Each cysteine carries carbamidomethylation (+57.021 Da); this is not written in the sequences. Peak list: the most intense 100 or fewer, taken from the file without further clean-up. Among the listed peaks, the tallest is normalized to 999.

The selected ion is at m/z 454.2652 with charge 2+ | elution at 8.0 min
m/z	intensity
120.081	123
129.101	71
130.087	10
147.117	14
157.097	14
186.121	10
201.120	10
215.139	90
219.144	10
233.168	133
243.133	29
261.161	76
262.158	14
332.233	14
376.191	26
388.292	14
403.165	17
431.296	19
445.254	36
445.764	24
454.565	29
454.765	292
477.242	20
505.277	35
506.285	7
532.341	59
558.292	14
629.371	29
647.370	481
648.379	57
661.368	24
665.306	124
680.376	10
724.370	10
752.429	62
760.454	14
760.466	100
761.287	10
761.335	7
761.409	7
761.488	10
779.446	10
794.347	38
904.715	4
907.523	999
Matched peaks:
Imm-F: 120.081
y1-H2O: 129.101
y1-NH3: 130.087
a2: 233.168
b2: 261.161
y3: 332.233
b3: 376.191
y4: 431.296
prec-H2O^2: 445.254
b4: 477.242
y5: 532.341
b5-H2O: 558.292
y6-H2O: 629.371
y6: 647.370
y6 isotope: 648.379
y7: 760.454
b7: 761.409
prec: 907.523
Shortlist:
1. FLDTVGKK (prob. 0.99)
Modifications: none
Explained intensity: 68%
Measured neutral mass: 906.516 Da

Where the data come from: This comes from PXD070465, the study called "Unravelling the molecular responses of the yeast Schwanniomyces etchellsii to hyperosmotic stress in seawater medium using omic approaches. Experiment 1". The sample: organism: Schwanniomyces etchellsii; strain: CECT 11406; material: yeast cells. Peptides were generated by digestion with trypsin. Data were collected on TripleTOF 6600+.